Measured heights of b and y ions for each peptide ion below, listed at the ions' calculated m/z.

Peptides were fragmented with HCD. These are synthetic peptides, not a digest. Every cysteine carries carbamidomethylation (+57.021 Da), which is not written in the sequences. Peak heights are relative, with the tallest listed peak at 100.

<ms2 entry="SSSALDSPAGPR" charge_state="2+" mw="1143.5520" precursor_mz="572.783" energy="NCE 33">
<mz>175.071 175.119 262.103 292.661 329.193 333.140 400.230 406.717 446.225 497.283 561.251 584.315 648.284 699.342 812.426 883.463 970.495 1057.527</mz>
<ab>12 2 6 2 5 11 4 1 4 31 1 61 2 100 54 21 18 1</ab>
<label>"b2" "y1" "b3" "y6^2" "y3" "b4" "y4" "y8^2" "b5" "y5" "b6" "y6" "b7" "y7" "y8" "y9" "y10" "y11"</label>
</ms2>

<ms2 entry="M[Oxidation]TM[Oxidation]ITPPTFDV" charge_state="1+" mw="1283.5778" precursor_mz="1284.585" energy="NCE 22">
<mz>249.090 396.126 509.210 578.282 610.258 675.335 707.310 776.383 804.363 889.467 905.411 1036.502 1052.479 1137.550 1167.506</mz>
<ab>1 1 2 1 8 100 2 11 1 1 3 2 8 1 2</ab>
<label>"b2" "b3" "b4" "y5" "b5" "y6" "b6" "y7" "b7" "y8" "b8" "y9" "b9" "y10" "b10"</label>
</ms2>

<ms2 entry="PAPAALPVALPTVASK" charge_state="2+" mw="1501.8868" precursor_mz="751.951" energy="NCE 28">
<mz>147.113 169.097 234.145 266.150 305.182 337.187 404.250 408.224 491.800 521.308 548.342 602.351 618.361 667.906 703.424 715.435 717.429 786.472 788.466 885.540 901.551 982.593 1095.677 1166.714 1237.751 1334.804</mz>
<ab>2 12 2 3 3 8 1 24 3 48 1 12 1 50 5 4 1 5 2 4 2 100 12 5 2 5</ab>
<label>"y1" "b2" "y2" "b3" "y3" "b4" "y4" "b5" "y10^2" "b6" "y11^2" "y6" "b7" "y14^2" "y15^2" "y7" "b8" "y8" "b9" "y9" "b10" "y10" "y11" "y12" "y13" "y14"</label>
</ms2>

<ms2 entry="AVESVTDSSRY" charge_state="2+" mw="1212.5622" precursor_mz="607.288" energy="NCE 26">
<mz>171.113 300.155 338.182 364.664 387.187 414.198 425.214 457.714 486.256 512.246 516.751 522.236 571.770 587.304 627.273 702.330 728.321 789.362 827.389 914.421 1032.496 1043.464 1142.532</mz>
<ab>43 14 2 2 13 1 6 1 4 19 1 6 2 3 28 1 100 1 23 47 1 45 1</ab>
<label>"b2" "b3" "y2" "y6^2" "b4" "y7^2" "y3" "y8^2" "b5" "y4" "b10^2" "y9^2" "y10^2" "b6" "y5" "b7" "y6" "b8" "y7" "y8" "b10" "y9" "y10"</label>
</ms2>

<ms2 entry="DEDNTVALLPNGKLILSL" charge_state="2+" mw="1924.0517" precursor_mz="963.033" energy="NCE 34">
<mz>132.102 219.134 245.077 332.218 360.104 445.302 474.147 575.194 674.263 686.481 740.886 743.503 745.300 857.545 858.384 954.598 971.468 1067.682 1180.766 1251.803 1350.872 1480.764</mz>
<ab>14 59 39 12 28 2 20 66 13 5 3 12 18 4 19 100 7 27 5 13 3 3</ab>
<label>"y1" "y2" "b2" "y3" "b3" "y4" "b4" "b5" "b6" "y6" "b14^2" "y7" "b7" "y8" "b8" "y9" "b9" "y10" "y11" "y12" "y13" "b14"</label>
</ms2>

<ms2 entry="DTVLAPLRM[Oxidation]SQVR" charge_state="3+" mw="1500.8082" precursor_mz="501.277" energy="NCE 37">
<mz>175.119 217.082 316.150 402.246 489.278 501.779 537.298 593.840 636.313 643.374</mz>
<ab>81 56 15 15 13 62 65 100 6 42</ab>
<label>"y1" "b2" "b3" "y3" "y4" "y8^2" "y9^2" "y10^2" "y5" "y11^2"</label>
</ms2>